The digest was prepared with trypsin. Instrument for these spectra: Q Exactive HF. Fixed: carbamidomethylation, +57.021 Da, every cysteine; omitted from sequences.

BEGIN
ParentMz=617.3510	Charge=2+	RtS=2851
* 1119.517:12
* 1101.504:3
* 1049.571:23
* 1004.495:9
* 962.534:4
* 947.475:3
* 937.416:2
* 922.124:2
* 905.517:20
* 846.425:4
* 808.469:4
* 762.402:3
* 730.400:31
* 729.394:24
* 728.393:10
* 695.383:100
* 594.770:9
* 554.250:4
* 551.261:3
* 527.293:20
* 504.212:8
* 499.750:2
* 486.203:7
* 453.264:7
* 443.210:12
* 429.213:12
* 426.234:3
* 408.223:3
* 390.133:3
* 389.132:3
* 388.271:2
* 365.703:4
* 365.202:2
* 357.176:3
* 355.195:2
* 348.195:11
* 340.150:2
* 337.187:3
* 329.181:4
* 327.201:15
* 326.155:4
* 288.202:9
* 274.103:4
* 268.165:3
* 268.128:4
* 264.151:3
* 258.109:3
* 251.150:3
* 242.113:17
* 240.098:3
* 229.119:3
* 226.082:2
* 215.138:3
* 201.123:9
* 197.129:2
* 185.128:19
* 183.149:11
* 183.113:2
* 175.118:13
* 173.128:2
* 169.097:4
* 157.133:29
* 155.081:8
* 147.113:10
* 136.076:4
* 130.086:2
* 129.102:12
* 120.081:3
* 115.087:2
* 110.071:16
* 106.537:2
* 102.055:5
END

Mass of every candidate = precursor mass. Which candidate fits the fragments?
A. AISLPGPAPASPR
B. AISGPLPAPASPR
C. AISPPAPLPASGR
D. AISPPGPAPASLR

Best fit: B
Matched b and y fragment ions: 7 for A, 12 for B, 4 for C and 5 for D.

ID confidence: 0.99
Fragment ions: 695.383: y7, 157.133: a2, 1049.571: y11, 527.293: y5, 905.517: y9, 185.128: b2, 242.113: internal SGP, 175.118: y1, 348.195: y7++, 201.123: internal IS, 155.081: internal GP, 453.264: y9++, 962.534: b11, 329.181: b4, 808.469: y8, 169.097: internal PA, 426.234: b5, 408.223: b5-H2O, 337.187: internal PAPA, 268.165: internal GPL, 173.128: internal IS-CO, 355.195: internal ISGP, 183.113: internal IS-H2O